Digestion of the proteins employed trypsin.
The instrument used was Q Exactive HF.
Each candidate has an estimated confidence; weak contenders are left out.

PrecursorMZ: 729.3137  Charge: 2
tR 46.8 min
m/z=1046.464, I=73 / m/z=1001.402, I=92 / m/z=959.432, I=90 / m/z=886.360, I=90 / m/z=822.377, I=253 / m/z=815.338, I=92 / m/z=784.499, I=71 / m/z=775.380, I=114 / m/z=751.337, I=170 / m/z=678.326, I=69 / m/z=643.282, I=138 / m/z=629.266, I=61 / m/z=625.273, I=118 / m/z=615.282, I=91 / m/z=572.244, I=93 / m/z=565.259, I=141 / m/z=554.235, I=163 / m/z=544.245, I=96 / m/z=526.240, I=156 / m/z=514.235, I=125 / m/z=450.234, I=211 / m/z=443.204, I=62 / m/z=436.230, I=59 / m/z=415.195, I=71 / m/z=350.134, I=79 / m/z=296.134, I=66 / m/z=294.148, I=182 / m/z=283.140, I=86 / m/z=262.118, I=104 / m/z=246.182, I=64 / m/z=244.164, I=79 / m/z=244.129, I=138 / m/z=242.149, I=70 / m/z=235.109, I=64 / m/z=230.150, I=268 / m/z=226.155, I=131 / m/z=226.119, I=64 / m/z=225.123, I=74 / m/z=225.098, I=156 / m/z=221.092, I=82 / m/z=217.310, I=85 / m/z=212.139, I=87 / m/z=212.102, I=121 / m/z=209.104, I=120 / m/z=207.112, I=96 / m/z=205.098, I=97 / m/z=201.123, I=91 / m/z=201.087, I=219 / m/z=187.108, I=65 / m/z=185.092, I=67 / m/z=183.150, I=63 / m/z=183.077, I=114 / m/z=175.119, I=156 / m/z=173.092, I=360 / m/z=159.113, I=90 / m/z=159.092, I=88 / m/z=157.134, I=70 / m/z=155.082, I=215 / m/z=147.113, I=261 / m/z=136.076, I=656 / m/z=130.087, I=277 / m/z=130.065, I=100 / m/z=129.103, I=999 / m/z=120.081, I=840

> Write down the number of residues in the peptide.
Residues: 12.

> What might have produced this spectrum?
* EAFSHAWDGYM[+15.9949]K (prob. 0.99)

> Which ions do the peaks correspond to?
147.113 [y1], 294.148 [y2], 514.235 [y4], 629.266 [y5], 815.338 [y6], 201.087 [b2], 572.244 [b5], 643.282 [b6], 1001.402 [b9], 129.103 [y1-H2O], 130.087 [y1-NH3], 230.150 [y2-CH4SO], 450.234 [y4-CH4SO], 565.259 [y5-CH4SO], 751.337 [y6-CH4SO], 822.377 [y7-CH4SO], 959.432 [y8-CH4SO], 1046.464 [y9-CH4SO], 183.077 [b2-H2O], 554.235 [b5-H2O], 625.273 [b6-H2O], 173.092 [a2], 207.112 [int(FS-CO)], 209.104 [int(HA)], 221.092 [int(GY)], 225.098 [int(SH)], 235.109 [int(FS)], 296.134 [int(SHA)], 443.204 [int(AFSH)], 120.081 [Imm-F], 136.076 [Imm-Y], 159.092 [Imm-W]

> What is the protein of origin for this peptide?
Probable mannosyl-oligosaccharide alpha-1,2-mannosidase 1B (mns1B, Q4WRZ5, Aspergillus fumigatus), residues 38 to 49; the same sequence is also encoded elsewhere (other genes: 5).